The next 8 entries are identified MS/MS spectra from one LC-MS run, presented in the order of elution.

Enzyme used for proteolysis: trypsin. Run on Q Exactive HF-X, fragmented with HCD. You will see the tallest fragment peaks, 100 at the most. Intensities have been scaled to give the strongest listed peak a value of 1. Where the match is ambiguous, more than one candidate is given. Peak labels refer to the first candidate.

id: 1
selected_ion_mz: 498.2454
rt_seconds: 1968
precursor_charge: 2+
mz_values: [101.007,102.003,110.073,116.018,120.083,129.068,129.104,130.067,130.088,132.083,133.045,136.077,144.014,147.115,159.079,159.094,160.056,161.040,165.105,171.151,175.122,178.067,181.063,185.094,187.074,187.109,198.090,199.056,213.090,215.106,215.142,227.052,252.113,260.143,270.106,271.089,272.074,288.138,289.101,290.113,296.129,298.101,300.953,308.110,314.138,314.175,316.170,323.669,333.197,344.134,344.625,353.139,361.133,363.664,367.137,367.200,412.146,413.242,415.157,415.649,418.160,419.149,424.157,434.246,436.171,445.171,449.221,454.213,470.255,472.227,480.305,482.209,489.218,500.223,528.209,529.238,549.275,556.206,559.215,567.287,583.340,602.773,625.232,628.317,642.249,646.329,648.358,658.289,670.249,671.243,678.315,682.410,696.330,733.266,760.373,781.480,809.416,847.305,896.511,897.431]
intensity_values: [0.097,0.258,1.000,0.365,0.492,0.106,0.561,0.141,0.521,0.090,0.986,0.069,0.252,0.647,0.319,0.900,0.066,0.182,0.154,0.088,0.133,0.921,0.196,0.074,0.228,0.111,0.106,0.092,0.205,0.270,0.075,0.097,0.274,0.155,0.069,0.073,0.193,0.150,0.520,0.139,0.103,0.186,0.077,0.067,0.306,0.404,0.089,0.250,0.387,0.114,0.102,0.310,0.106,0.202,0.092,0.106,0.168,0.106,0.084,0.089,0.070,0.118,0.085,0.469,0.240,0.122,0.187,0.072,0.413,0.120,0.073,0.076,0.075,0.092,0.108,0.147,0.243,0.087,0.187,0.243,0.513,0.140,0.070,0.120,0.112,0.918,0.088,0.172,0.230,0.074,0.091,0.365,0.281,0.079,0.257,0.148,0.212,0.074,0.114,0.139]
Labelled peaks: 147.115: y1 +K | 367.200: y3 +GY | 567.287: y5 +AE | 696.330: y6 +E | 809.416: y7 +L | 187.074: b2 +DA | 129.104: y1-H2O | 130.088: y1-NH3 | 549.275: y5-H2O | 678.315: y6-H2O | 159.079: a2 | 136.077: immonium Y
Best candidate: DALEAEGYK
ID confidence: 90%
Runners-up: none close
Precursor mass error: +15.6 ppm
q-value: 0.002
Another precursor seems to contribute: C(+57.02)QFC(+57.02)HNPDTWK (3+, m/z 498.21): 289.101: b2 | 333.197: y2 | 434.246: y3 | 436.171: b3 | 646.329: y5 | 733.266: b5 | 760.373: y6 | 847.305: b6 | 897.431: y7

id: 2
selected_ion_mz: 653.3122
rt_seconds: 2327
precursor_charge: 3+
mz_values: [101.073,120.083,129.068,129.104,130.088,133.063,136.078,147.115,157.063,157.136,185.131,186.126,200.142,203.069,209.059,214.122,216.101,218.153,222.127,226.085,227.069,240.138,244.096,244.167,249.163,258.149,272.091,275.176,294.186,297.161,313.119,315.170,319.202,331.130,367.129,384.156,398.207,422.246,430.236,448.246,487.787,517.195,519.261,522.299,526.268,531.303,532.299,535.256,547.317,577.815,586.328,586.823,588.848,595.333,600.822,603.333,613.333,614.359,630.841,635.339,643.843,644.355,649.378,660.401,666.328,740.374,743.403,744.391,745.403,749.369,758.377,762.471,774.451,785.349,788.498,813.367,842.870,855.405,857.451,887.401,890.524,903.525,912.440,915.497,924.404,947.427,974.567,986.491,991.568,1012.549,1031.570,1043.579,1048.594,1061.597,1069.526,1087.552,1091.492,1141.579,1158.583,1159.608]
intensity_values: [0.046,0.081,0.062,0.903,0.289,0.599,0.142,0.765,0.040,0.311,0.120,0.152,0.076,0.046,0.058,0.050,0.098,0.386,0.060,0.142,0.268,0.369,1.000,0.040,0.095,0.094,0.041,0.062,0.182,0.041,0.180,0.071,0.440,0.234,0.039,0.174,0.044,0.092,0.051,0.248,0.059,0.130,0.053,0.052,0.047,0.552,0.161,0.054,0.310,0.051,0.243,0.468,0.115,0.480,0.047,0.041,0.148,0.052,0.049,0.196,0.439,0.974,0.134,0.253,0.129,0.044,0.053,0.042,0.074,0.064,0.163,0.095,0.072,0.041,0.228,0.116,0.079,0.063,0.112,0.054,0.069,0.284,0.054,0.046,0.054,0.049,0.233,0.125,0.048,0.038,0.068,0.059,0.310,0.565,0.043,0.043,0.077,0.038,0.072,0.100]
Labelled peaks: 519.261: y4 | 666.328: y5 +F | 813.367: y6 +M(+15.99) | 912.440: y7 +V | 887.401: y15^2+ | 185.131: b2 +AI | 947.427: b9 | 749.369: y6-CH4SO | 842.870: y14-H2O^2+ | 855.405: y15-CH4SO^2+ | 157.136: a2 | 120.083: immonium F
Best candidate: AIADM(+15.99)KDGEVVM(+15.99)FENTR
ID confidence: 90%
Runners-up: none close
Precursor mass error: +11.6 ppm
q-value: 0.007
Species: Carnobacterium divergens

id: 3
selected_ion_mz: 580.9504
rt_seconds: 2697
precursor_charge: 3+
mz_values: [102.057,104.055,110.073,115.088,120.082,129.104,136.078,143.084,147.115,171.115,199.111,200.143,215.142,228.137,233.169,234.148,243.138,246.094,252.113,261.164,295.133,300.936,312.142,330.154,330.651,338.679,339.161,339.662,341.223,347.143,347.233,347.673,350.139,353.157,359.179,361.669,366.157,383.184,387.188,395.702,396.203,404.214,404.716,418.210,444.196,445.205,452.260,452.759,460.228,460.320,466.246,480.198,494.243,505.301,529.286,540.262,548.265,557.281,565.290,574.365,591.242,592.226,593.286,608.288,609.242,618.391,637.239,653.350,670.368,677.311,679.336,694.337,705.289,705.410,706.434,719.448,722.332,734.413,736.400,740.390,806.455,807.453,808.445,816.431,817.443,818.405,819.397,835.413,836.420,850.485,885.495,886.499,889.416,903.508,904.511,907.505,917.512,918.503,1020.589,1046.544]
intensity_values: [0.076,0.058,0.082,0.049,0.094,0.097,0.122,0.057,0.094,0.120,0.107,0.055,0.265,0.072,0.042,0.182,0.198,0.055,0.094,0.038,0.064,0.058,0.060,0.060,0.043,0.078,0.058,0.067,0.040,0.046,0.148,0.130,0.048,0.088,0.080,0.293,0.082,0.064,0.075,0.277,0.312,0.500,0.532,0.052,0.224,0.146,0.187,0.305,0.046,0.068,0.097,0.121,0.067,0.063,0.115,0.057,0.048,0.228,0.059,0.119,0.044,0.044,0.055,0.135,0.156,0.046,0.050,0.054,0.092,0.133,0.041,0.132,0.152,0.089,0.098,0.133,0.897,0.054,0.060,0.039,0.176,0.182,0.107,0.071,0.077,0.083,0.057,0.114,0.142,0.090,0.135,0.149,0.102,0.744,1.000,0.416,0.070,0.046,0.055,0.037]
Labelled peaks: 147.115: y1 +K | 234.148: y2 +S | 889.416: y7 | 350.139: b3 +YGE | 129.104: y1-H2O | 102.057: immonium E | 110.073: immonium H | 120.082: immonium F | 136.078: immonium Y
Best candidate: YGEIFIEPEYEHSK
ID confidence: 90%
Runners-up: none close
Precursor mass error: +14.4 ppm
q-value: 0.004
Species: Carnobacterium divergens
Another precursor seems to contribute: IENHNNIPTMNILSK (3+, m/z 579.98): 243.138: b2 | 347.233: y3 | 460.320: y4 | 494.243: b4 | 574.365: y5 | 608.288: b5 | 705.410: y6 | 722.332: b6 | 806.455: y7 | 835.413: b7 | 903.508: y8

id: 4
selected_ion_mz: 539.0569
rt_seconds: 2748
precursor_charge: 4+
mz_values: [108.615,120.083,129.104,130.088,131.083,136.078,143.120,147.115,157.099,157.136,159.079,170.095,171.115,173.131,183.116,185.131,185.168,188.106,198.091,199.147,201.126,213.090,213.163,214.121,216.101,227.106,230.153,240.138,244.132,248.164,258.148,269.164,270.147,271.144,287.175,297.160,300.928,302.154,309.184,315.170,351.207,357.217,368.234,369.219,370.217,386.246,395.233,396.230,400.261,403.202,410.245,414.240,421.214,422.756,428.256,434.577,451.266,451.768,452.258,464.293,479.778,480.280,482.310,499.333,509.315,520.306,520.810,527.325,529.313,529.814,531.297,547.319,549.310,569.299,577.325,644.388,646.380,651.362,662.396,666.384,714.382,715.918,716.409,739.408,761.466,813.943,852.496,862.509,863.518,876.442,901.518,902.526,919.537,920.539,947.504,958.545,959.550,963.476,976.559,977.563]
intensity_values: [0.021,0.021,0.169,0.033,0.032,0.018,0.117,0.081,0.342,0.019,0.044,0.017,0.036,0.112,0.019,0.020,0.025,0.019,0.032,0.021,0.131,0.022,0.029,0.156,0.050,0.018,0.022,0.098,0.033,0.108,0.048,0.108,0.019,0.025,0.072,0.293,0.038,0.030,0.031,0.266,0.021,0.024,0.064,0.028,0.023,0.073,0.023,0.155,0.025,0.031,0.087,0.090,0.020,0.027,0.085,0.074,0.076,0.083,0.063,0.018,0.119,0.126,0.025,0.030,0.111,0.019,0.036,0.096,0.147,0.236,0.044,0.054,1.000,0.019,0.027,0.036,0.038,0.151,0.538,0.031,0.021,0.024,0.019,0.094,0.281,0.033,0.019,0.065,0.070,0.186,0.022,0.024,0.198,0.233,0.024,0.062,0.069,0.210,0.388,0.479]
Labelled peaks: 147.115: y1 +K | 248.164: y2 +T | 577.325: y5 +SEI | 651.362: y11^2+ | 434.577: y11^3+ | 813.943: y14^2+ +PDI | 171.115: b2 +GI | 414.240: b4 +DK | 527.325: b5 +L | 739.408: b7 +PD | 852.496: b8 +I | 129.104: y1-H2O | 130.088: y1-NH3 | 230.153: y2-H2O | 396.230: b4-H2O | 509.315: b5-H2O | 143.120: a2 | 258.148: a3 | 386.246: a4 | 499.333: a5
Best candidate: GIDKLPDIPEKEQISEITK
ID confidence: 90%
Runners-up: none close
Precursor mass error: +16.6 ppm
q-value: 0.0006
Another precursor seems to contribute: VGGTVLPGFTK (2+, m/z 538.32): 157.099: b2 | 214.121: b3 | 315.170: b4 | 395.233: y3 | 452.258: y4 | 549.310: y5 | 662.396: y6 | 761.466: y7 | 862.509: y8 | 919.537: y9 | 976.559: y10

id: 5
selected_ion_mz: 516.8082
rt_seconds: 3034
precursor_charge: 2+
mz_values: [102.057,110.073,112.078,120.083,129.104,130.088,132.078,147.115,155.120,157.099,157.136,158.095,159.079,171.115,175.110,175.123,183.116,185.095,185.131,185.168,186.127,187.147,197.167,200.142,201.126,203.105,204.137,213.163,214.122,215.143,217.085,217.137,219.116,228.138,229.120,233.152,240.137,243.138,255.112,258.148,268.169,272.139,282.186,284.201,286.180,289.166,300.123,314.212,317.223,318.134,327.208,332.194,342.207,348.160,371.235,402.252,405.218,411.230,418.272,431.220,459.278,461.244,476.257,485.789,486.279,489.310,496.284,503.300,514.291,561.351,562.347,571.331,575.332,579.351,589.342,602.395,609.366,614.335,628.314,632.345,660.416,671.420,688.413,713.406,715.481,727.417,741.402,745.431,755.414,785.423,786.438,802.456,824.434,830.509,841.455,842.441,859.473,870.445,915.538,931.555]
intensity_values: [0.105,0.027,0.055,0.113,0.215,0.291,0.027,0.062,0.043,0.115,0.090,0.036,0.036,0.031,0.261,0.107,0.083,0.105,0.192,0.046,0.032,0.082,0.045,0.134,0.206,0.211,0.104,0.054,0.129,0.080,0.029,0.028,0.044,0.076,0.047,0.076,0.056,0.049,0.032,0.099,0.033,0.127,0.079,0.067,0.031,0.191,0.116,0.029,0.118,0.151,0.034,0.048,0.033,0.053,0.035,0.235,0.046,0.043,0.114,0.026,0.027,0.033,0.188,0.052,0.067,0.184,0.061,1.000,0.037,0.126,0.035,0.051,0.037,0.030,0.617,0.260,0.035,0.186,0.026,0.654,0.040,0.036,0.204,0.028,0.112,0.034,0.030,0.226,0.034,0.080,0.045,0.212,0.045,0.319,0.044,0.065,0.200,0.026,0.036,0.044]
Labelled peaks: 147.115: y1 +K | 204.137: y2 +G | 317.223: y3 +L | 418.272: y4 +T | 489.310: y5 +A | 602.395: y6 +L | 715.481: y7 +I | 830.509: y8 +D | 931.555: y9 +T | 203.105: b2 +TT | 318.134: b3 +D | 431.220: b4 +I | 129.104: y1-H2O | 130.088: y1-NH3 | 186.127: y2-H2O | 185.095: b2-H2O | 300.123: b3-H2O | 175.110: a2 | 268.169: internal LAT-H2O | 286.180: internal LAT | 342.207: internal DIL
Best candidate: TTDILATLGK
ID confidence: 99%
Runners-up: none close
Precursor mass error: +15.1 ppm
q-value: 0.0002
Species: Carnobacterium divergens

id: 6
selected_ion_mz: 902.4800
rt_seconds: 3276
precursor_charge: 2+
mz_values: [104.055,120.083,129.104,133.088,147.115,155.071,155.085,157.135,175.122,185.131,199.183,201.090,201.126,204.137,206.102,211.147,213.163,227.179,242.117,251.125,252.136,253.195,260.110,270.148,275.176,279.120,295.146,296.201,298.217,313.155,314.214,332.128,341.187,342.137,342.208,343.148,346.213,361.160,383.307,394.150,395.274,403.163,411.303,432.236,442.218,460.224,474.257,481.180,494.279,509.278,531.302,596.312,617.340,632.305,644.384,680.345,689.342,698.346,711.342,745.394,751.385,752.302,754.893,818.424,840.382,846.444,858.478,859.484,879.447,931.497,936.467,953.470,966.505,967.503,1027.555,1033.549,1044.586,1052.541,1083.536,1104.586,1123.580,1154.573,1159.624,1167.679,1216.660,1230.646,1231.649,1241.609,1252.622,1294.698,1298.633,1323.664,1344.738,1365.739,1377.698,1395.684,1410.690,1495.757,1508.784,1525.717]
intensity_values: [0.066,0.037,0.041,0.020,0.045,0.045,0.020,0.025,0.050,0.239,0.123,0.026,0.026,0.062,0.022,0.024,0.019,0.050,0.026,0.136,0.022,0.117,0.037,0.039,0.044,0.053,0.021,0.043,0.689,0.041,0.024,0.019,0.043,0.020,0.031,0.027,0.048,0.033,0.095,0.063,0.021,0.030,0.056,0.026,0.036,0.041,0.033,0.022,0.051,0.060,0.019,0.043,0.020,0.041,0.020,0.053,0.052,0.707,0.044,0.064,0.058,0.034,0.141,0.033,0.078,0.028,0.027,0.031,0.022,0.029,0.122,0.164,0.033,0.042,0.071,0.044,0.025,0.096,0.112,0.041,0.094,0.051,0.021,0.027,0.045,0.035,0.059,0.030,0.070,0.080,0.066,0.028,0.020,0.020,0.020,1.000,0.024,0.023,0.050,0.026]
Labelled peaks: 147.115: y1 +K | 474.257: y4 +PET | 1027.555: y10 | 1231.649: y12 +GF | 1344.738: y13 +I | 260.110: b2 +VC(+57.02) | 361.160: b3 +T | 460.224: b4 +V | 129.104: y1-H2O | 343.148: b3-H2O | 442.218: b4-H2O | 432.236: a4 | 120.083: immonium F
Best candidate: VC(+57.02)TVIGFPLGANTPETK
ID confidence: 90%
Runners-up: none close
Precursor mass error: +12.1 ppm
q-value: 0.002
Species: Carnobacterium divergens
Another precursor seems to contribute: MFDSAEAVIEDSYAAGK (2+, m/z 902.42): 204.137: y2 | 275.176: y3 | 279.120: b2 | 346.213: y4 | 394.150: b3 | 481.180: b4 | 509.278: y5 | 596.312: y6 | 711.342: y7 | 752.302: b7 | 840.382: y8 | 953.470: y9 | 1052.541: y10 | 1123.580: y11 | 1252.622: y12 | 1323.664: y13 | 1410.690: y14 | 1525.717: y15

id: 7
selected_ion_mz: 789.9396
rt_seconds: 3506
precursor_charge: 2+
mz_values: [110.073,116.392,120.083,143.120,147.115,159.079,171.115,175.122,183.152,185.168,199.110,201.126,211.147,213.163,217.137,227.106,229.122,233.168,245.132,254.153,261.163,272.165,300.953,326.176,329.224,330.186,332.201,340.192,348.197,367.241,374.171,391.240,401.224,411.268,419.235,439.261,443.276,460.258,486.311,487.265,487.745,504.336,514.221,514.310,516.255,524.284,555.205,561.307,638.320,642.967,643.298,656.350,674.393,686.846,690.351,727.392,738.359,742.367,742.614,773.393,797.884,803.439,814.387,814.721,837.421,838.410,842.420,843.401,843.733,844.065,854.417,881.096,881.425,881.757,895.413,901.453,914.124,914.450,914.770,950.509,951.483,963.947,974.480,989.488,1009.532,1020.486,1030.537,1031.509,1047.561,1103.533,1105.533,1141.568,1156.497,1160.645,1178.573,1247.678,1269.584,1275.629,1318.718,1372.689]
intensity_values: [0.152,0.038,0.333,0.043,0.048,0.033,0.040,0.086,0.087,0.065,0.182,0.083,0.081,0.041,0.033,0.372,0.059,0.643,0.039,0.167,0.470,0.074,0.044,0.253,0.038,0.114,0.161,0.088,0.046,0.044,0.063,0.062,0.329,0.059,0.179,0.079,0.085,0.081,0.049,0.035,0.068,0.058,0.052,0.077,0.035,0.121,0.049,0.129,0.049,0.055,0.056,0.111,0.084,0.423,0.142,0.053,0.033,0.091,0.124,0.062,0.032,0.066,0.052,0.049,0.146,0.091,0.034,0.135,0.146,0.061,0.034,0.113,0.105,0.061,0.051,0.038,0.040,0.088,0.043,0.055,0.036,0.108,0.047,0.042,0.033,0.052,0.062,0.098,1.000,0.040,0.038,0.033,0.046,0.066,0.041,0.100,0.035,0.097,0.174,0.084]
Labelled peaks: 147.115: y1 +K | 460.258: y4 +NAQ | 561.307: y5 +T | 674.393: y6 +L | 803.439: y7 +E | 950.509: y8 +F | 1047.561: y9 +P | 524.284: y9^2+ | 1160.645: y10 +L | 1247.678: y11 +S | 1318.718: y12 +A | 261.163: b2 +FI | 332.201: b3 +A | 419.235: b4 +S | 1030.537: y9-NH3 | 401.224: b4-H2O | 514.310: b5-H2O | 233.168: a2 | 391.240: a4 | 254.153: internal IAS-H2O | 272.165: internal IAS | 487.265: internal LPFE | 120.083: immonium F
Best candidate: FIASLPFELTNAQK
ID confidence: 99%
Runners-up: none close
Precursor mass error: +12.2 ppm
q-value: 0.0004

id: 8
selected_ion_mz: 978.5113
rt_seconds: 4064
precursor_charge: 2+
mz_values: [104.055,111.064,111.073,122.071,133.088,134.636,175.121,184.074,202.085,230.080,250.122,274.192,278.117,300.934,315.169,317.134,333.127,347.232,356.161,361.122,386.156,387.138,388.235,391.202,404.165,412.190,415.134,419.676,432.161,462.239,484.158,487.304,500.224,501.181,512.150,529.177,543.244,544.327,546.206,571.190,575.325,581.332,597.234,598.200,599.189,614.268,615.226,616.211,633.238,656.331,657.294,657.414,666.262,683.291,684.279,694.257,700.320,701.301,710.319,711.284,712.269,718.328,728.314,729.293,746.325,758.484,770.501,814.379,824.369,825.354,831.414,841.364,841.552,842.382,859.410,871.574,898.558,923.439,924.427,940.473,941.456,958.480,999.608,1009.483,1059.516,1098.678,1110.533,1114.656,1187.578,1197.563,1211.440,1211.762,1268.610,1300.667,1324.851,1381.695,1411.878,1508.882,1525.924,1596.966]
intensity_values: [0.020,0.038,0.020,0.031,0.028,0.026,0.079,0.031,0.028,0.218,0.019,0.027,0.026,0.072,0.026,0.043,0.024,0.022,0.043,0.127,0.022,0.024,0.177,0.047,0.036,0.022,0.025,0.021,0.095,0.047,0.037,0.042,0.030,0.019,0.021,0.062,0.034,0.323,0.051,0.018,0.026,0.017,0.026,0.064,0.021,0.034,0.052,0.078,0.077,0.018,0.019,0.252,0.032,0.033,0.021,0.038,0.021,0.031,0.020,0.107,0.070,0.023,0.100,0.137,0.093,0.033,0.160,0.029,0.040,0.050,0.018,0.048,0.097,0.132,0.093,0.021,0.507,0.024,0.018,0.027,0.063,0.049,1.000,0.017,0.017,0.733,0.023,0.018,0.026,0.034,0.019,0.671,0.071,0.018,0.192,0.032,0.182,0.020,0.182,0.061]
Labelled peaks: 175.121: y1 +R | 1009.483: y8 | 1110.533: y9 +T | 1197.563: y10 +S | 1268.610: y11 +A | 1381.695: y12 +I | 278.117: b2 +NY | 391.202: b3 +L | 462.239: b4 +A | 575.325: b5 +L | 250.122: a2 | 104.055: immonium M
Best candidate: NYLALIASTDMQEFLAR
ID confidence: 90%
Runners-up: none close
Precursor mass error: +13.2 ppm
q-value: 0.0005